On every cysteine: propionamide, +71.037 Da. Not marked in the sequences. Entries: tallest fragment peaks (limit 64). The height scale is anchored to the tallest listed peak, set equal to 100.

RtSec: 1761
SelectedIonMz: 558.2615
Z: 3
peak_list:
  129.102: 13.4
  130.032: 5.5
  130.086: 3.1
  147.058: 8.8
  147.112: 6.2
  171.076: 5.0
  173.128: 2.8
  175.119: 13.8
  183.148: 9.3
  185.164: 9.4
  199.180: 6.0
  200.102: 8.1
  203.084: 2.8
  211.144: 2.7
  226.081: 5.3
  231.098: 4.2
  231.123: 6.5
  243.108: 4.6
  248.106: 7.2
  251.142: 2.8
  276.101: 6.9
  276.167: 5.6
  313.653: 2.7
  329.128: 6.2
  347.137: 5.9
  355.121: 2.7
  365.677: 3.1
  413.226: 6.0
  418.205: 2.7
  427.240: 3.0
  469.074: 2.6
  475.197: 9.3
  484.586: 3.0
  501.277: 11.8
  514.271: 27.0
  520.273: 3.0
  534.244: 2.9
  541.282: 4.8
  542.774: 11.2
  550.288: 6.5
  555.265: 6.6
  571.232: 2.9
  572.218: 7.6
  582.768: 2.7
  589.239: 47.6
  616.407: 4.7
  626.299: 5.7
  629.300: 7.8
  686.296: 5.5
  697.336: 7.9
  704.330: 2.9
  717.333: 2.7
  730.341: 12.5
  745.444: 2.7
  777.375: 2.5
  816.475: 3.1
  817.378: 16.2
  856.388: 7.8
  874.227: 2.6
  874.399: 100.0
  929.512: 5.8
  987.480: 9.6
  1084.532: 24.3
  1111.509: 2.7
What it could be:
* CTAQNPLGSTDTHTR	0.99
PTMs: only the fixed ones | Elemental formula: C66H109N23O26S | Precursor mass error: -0.5 ppm | Protein: Immunoglobulin superfamily member 21 (IGSF21, Q96ID5) | Residues: 413-427 | Organism: Homo sapiens | Neutral mass: 1671.763 Da | Residues whose order the peaks leave open: C1-T2
Peak annotations:
147.06 a1+
175.12 y1+
183.15 internal-PL-CO
200.10 internal-AQ
211.14 internal-PL
243.11 internal-QN
248.11 a2+
276.10 b2+
276.17 y2+
329.13 b3-H2O+
347.14 b3+
365.68 y6++
413.23 y3+
475.20 b4+
514.27 y4+
542.77 y10++
571.23 b5-H2O+
572.22 b5-NH3+
589.24 b5+
629.30 y5+
686.30 b6+
730.34 y6+
817.38 y7+
856.39 b8+
874.40 y8+
987.48 y9+
1084.53 y10+

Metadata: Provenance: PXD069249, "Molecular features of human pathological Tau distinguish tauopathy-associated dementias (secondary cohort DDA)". Derived from Homo sapiens. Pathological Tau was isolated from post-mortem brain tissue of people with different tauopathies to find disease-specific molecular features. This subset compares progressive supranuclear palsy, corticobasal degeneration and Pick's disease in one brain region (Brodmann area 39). The sample: material: brain tissue, Brodmann area 39; extract: sarkosyl-insoluble fraction; clinical group: corticobasal degeneration. Proteolysis was carried out with trypsin. The peptide ions were fragmented by HCD; the mass spectrometer was Q Exactive HF.